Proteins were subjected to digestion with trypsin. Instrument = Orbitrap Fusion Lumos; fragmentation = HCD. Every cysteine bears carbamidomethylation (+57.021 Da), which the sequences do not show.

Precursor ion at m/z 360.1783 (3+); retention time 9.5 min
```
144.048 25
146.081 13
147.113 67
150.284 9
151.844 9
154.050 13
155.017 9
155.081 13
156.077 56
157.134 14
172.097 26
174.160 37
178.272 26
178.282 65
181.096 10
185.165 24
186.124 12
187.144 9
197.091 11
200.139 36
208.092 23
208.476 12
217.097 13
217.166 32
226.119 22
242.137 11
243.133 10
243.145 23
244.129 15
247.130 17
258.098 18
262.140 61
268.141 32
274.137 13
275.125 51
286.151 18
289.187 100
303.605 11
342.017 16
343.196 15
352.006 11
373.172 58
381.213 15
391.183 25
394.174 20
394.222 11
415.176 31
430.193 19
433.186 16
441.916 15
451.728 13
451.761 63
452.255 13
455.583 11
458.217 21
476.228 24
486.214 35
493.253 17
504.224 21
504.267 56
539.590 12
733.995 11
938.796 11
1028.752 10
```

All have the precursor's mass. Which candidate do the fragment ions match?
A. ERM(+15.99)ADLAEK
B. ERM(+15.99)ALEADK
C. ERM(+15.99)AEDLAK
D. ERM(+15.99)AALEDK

Result: D, ERM(+15.99)AALEDK.

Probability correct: 99%
Peak annotations: 147.11 (y1), 262.14 (y2), 373.17 (y3-H2O), 504.27 (y4), 486.21 (b4-H2O), 268.14 (b2-H2O), 415.18 (b3-H2O), 391.18 (y3), 476.23 (a4), 208.09 (b3-H2O++), 504.22 (b4), 286.15 (b2), 433.19 (b3), 244.13 (y2-H2O), 217.10 (b3++)